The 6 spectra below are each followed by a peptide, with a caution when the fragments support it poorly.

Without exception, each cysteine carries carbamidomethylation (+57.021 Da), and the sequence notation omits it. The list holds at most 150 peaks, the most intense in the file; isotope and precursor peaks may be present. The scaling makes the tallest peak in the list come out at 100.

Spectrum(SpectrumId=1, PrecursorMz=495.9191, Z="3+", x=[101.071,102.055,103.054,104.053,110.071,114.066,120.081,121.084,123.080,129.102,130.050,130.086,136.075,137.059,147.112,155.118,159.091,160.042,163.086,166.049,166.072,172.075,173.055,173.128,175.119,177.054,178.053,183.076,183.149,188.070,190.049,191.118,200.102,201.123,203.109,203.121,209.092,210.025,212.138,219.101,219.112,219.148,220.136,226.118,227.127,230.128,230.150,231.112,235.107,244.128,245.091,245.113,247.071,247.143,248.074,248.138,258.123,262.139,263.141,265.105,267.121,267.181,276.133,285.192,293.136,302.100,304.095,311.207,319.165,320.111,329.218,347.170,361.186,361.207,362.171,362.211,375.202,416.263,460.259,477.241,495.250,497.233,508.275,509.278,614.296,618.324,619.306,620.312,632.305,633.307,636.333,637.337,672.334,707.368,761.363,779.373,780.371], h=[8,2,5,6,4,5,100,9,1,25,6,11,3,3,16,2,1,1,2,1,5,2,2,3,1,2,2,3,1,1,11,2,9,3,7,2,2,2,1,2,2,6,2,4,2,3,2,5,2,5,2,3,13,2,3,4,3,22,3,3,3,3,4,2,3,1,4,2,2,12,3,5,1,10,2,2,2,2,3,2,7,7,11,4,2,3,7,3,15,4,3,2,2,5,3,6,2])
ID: KTVMGDFAQFVDK [99%]
Molecular formula: C67H104N16O20S | Protein: Albumin (Alb, P02770) | Specificity: one end was not made by the enzyme | Residues the ladder does not order: K1-T2, G5-D6
Labelled peaks: 101.071 imm. Q, 104.053 imm. M, 120.081 imm. F, 121.084 imm. F iso1, 129.102 y(1)-H2O, 130.086 y(1)-NH3, 147.112 y(1), 173.055 int. GD, 173.128 int. TV-CO, 191.118 int. FA-CO, 200.102 int. AQ, 201.123 int. TV, 212.138 b(2)-H2O, 219.112 int. FA, 219.148 int. FV-CO, 230.150 b(2), 244.128 y(2)-H2O, 245.113 y(2)-NH3, 247.143 int. FV, 248.138 int. QF-CO, 262.139 y(2), 263.141 y(2) iso1, 276.133 int. QF, 304.095 int. MGD, 311.207 b(3)-H2O, 329.218 b(3), 347.170 int. FAQ, 361.207 y(3), 362.171 int. FVD, 362.211 y(3) iso1, 375.202 int. QFV, 460.259 b(4), 508.275 y(4), 509.278 y(4) iso1, 614.296 b(6)-H2O, 618.324 y(5)-H2O, 619.306 y(5)-NH3, 620.312 y(5)-NH3 iso1, 632.305 b(6), 633.307 b(6) iso1, 636.333 y(5), 637.337 y(5) iso1, 707.368 y(6), 761.363 b(7)-H2O, 779.373 b(7), 780.371 b(7) iso1

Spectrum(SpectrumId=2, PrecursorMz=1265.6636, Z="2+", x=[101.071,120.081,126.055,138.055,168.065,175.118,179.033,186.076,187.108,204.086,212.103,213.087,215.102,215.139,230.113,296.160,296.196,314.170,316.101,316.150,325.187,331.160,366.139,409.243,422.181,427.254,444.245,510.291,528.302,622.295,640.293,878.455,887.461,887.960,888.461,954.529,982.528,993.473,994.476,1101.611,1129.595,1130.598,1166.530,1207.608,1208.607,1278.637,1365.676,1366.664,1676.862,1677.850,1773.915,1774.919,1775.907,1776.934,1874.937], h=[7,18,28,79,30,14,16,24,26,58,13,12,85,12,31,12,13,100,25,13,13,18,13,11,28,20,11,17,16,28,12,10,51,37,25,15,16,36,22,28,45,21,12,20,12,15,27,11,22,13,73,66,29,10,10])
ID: DVVLTQTPPTLSATIGQSVSISCR [99%]
Molecular formula: C107H184N30O38S | Specificity: one end was not made by the enzyme | Residues the ladder does not order: D1-V2, Q6-T7, P9-L11, T14-I15, G16-V19, S20-I21, S22-C23
Labelled peaks: 101.071 imm. Q, 175.118 y(1), 187.108 a(2), 212.103 int. TQ-H2O, 215.102 b(2), 215.139 int. LT, 230.113 int. TQ, 296.160 b(3)-H2O, 314.170 b(3), 331.160 int. TQT, 409.243 b(4)-H2O, 422.181 y(3), 427.254 b(4), 444.245 int. LTQT, 510.291 b(5)-H2O, 528.302 b(5), 622.295 y(5), 878.455 y(17)-H2O^2, 887.461 y(17)^2, 887.960 y(17)^2 iso1, 888.461 y(17)^2 iso2, 993.473 y(9), 994.476 y(9) iso1, 1207.608 y(11), 1208.607 y(11) iso1, 1278.637 y(12), 1365.676 y(13), 1676.862 y(16), 1773.915 y(17), 1774.919 y(17) iso1, 1775.907 y(17) iso2

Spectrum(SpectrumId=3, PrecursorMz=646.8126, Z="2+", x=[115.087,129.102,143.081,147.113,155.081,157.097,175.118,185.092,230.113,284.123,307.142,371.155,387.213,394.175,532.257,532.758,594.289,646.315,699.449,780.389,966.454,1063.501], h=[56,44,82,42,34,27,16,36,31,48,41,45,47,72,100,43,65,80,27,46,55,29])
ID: AASPGESVSISCK [99%]
Molecular formula: C52H89N15O21S | Specificity: one end was not made by the enzyme | Residues the ladder does not order: G5-E6, S7-V8, S9-I10
Labelled peaks: 115.087 a(2), 129.102 y(1)-H2O, 143.081 b(2), 147.113 y(1), 155.081 int. PG, 157.097 int. SP-CO, 185.092 int. SP, 230.113 b(3), 284.123 int. PGE, 307.142 y(2), 371.155 int. SPGE, 394.175 y(3), 532.257 y(10)^2, 532.758 y(10)^2 iso1, 594.289 y(5), 780.389 y(7), 966.454 y(9), 1063.501 y(10)

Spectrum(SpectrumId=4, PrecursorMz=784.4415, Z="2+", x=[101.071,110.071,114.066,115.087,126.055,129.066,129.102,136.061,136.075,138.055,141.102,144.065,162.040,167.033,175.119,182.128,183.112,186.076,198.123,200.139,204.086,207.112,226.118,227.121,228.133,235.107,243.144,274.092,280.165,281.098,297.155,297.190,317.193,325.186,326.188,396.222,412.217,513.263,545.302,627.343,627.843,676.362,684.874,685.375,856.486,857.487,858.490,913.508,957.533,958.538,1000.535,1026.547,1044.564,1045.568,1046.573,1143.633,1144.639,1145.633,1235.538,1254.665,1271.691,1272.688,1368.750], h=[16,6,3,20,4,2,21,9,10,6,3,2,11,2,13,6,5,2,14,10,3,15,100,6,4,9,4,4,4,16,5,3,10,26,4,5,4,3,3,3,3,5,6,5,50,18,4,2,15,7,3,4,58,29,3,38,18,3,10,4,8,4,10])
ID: KAPQVSTPTLVEAAR [99%]
Molecular formula: C68H118N20O22 | Protein: Albumin (Alb, P02770) | Specificity: one end was not made by the enzyme | Residues the ladder does not order: K1-A2, P8-L10, V11-E12
Labelled peaks: 101.071 imm. Q, 175.119 y(1), 182.128 b(2)-H2O, 183.112 b(2)-NH3, 198.123 int. PQ-CO, 200.139 b(2), 226.118 int. PQ, 227.121 int. PQ iso1, 228.133 int. QV, 280.165 b(3)-NH3, 297.155 int. APQ, 297.190 b(3), 317.193 y(3), 325.186 int. PQV, 326.188 int. PQV iso1, 396.222 b(8)-H2O^2, 412.217 int. PQVS, 513.263 int. PQVST, 545.302 y(5), 627.343 y(12)-H2O^2, 627.843 y(12)-H2O^2 iso1, 676.362 y(13)-NH3^2, 684.874 y(13)^2, 685.375 y(13)^2 iso1, 856.486 y(8), 857.487 y(8) iso1, 858.490 y(8) iso2, 957.533 y(9), 958.538 y(9) iso1, 1026.547 y(10)-H2O, 1044.564 y(10), 1045.568 y(10) iso1, 1046.573 y(10) iso2, 1143.633 y(11), 1144.639 y(11) iso1, 1145.633 y(11) iso2, 1254.665 y(12)-NH3, 1271.691 y(12), 1272.688 y(12) iso1, 1368.750 y(13)

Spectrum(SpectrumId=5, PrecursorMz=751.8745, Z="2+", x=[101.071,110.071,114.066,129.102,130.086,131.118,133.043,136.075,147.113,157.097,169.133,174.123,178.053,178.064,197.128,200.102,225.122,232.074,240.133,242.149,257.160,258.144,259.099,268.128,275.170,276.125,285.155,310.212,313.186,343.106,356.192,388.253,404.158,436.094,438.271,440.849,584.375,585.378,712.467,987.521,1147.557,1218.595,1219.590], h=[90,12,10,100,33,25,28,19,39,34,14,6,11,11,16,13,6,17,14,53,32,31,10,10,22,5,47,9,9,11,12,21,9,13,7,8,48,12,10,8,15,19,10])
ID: [+43.0058]-LQACCDKPVLQK [90%]
Molecular formula: C62H107N19O20S2 | Protein: Albumin (Alb, P02770) | Residues the ladder does not order: C5-D6, P8-V9
Labelled peaks: 101.071 imm. Q, 129.102 a(1), 130.086 y(1)-NH3, 133.043 imm. C(cam), 147.113 y(1), 157.097 b(1), 169.133 int. PV-CO, 197.128 int. PV, 200.102 int. QA, 232.074 int. AC, 242.149 int. LQ, 257.160 a(2), 258.144 y(2)-NH3, 268.128 b(2)-NH3, 275.170 y(2), 285.155 b(2), 310.212 int. PVL, 356.192 b(3), 388.253 y(3), 404.158 int. CDK, 436.094 int. CCD, 438.271 int. PVLQ, 584.375 y(5), 585.378 y(5) iso1, 712.467 y(6), 987.521 y(8), 1147.557 y(9), 1218.595 y(10), 1219.590 y(10) iso1

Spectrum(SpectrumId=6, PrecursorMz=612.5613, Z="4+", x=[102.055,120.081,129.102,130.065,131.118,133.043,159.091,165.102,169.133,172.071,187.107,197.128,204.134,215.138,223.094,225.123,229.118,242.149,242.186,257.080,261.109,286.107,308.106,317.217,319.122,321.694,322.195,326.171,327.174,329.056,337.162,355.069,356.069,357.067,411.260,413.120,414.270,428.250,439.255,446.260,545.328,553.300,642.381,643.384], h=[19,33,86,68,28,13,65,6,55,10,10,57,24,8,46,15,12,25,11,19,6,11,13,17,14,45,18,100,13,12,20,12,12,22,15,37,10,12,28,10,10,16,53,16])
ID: unidentified

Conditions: This sample is of Rattus norvegicus origin. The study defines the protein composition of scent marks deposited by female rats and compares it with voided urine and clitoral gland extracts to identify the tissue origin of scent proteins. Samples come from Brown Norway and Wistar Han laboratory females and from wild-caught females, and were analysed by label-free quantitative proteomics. Protease: trypsin.